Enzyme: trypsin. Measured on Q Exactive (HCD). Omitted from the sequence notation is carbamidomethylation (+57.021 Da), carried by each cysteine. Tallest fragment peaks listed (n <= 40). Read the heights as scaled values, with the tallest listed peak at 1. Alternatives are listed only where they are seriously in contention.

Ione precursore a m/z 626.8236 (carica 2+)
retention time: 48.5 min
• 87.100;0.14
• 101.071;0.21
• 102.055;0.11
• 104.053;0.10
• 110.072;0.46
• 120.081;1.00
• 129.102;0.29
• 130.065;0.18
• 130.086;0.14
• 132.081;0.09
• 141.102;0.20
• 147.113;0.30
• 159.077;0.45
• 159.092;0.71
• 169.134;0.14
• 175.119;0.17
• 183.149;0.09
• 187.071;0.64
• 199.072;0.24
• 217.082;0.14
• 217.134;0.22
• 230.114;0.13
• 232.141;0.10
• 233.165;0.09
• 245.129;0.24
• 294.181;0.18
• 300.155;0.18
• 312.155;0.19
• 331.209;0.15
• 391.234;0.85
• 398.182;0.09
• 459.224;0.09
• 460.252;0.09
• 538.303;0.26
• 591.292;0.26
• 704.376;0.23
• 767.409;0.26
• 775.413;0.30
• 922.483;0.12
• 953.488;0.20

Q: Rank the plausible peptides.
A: DAIWTQFPFK
Est. probability: 99%
Other possibilities: none

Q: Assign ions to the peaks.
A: 101.071: immonium Q, 120.081: immonium F, 129.102: y1-18, 130.086: y1-17, 147.113: y1, 159.077: a2, 159.092: immonium W, 187.071: b2, 217.134: int FP-28, 230.114: int TQ, 245.129: int FP, 294.181: y2, 300.155: b3, 391.234: y3, 538.303: y4, 767.409: y6, 953.488: y7
Probable co-eluting peptide: ESLFAIMEVGR (2+), giving 175.119: y1, 217.082: b2, 232.141: y2, 331.209: y3, 460.252: y4, 591.292: y5, 704.376: y6, 775.413: y7, 922.483: y8